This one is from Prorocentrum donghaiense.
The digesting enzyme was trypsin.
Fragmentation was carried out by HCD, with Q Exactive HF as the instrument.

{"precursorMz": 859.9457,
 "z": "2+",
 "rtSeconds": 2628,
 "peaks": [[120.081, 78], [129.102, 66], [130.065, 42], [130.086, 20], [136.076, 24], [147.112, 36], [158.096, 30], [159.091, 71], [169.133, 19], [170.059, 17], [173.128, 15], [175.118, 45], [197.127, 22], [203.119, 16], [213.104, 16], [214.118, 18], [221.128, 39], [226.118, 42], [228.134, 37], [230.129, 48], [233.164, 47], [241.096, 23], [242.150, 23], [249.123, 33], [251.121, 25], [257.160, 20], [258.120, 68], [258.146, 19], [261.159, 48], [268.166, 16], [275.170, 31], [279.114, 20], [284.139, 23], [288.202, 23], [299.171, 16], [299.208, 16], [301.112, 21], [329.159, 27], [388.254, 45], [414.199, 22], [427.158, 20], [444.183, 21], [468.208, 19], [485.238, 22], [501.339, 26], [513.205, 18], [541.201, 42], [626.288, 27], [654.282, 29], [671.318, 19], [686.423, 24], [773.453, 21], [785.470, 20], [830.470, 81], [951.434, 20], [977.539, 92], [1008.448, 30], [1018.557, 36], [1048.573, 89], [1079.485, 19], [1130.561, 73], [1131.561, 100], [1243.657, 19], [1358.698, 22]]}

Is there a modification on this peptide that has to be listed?
None.

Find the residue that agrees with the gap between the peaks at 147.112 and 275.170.
Subtraction gives 128.058, which matches the residue mass of glutamine (Q) (128.059).

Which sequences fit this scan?
WAADNLAFGSGGALLQK (very strong)

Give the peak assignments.
- 977.539: y10
- 1048.573: y11
- 830.470: y9
- 120.081: F immonium
- 159.091: W immonium
- 258.120: b2
- 129.102: y1-H2O
- 230.129: a2
- 388.254: y3
- 541.201: b5-NH3
- 228.134: NL internal
- 147.112: y1
- 275.170: y2
- 654.282: b6-NH3
- 329.159: b3
- 501.339: y4
- 686.423: y7
- 242.150: LQ internal
- 414.199: ADNL internal
- 773.453: y8
- 444.183: b4
- 301.112: ADN internal
- 257.160: y2-H2O
- 130.086: y1-NH3
- 671.318: b6
- 258.146: y2-NH3
- 299.171: NLA internal

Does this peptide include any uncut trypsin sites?
No site was missed.